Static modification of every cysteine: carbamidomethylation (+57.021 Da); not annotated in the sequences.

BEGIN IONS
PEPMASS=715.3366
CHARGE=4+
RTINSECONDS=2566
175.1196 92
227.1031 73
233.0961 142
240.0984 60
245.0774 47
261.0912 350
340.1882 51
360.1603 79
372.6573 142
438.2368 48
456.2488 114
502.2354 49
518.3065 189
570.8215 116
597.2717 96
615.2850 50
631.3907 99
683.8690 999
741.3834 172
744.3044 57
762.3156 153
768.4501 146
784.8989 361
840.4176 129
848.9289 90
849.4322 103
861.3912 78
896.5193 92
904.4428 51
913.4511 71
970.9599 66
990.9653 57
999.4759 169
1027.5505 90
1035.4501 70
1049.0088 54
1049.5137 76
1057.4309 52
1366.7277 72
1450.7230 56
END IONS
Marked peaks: 175.12 y1 +R | 518.31 y5 | 631.39 y6 +L | 768.45 y7 +H | 1027.55 y9 +MQ | 570.82 y10(2+) +L | 1366.73 y12 +PE | 683.87 y12(2+) | 456.25 y12(3+) | 741.38 y13(2+) +D | 784.90 y14(2+) +S | 848.93 y15(2+) +Q | 913.45 y16(2+) +E | 970.96 y17(2+) +D | 999.48 y18(2+) +G | 1049.01 y19(2+) +V | 261.09 b2 +ME | 360.16 b3 +V | 615.29 b6 +GPT | 762.32 b7 +M(ox) | 861.39 b8 +V | 840.42 y15-NH3(2+) | 904.44 y16-H2O(2+) | 990.97 y18-NH3(2+) | 597.27 b6-H2O | 744.30 b7-H2O | 233.10 a2 | 227.10 internal PE | 245.08 internal DE | 340.19 internal PEL | 502.24 internal ELMQ | 849.43 y15(2+) isotope | 1049.51 y19(2+) isotope
Rank 1: MEVGPTM(ox)VGDEQSDPELMQHLGASKR
Estimated confidence: very strong
Mods: oxidation on M7
Calculated monoisotopic mass: 2857.3045 Da
Error: +4.5 ppm
Protein match: GTP cyclohydrolase 1 feedback regulatory protein (GCHFR, P30047)
Location: 12-37
Measured neutral mass: 2857.317 Da

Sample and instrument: Organism: Homo sapiens. Protease for the digest: trypsin. Fragmentation method: HCD.